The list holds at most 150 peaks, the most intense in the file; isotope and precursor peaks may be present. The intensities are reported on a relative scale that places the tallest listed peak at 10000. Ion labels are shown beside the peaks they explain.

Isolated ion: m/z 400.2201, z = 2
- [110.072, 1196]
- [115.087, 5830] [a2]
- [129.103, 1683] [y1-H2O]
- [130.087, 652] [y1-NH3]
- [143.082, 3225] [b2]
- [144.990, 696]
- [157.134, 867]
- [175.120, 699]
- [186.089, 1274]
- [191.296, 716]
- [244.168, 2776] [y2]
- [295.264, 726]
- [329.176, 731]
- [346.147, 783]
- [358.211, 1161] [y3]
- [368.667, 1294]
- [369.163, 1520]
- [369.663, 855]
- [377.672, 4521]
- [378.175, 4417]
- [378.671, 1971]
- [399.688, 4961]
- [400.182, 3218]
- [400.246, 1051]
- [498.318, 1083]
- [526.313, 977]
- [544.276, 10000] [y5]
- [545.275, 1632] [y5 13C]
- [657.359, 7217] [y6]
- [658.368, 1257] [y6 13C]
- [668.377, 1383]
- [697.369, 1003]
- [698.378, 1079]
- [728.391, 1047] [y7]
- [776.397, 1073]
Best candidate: AALGENPK
P(correct): 0.99
PTMs: none
Chemical formula: C34H58N10O12
Calculated mass: 798.4236 Da
Precursor mass error: +2.6 ppm
Matched intensity: 49%
Bonds covered: 5 of 7

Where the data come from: This sample is of Desulfofundulus sp. TPOSR origin. The sample: strain: TPOSR (DSM 110707); genome: GCF_011393055.1; material: cells; treatment: lactate (20 mM) as electron donor; time: mid-exponential phase. Cleaved with trypsin. Spectra were acquired by HCD fragmentation; the instrument was Orbitrap Exploris 480.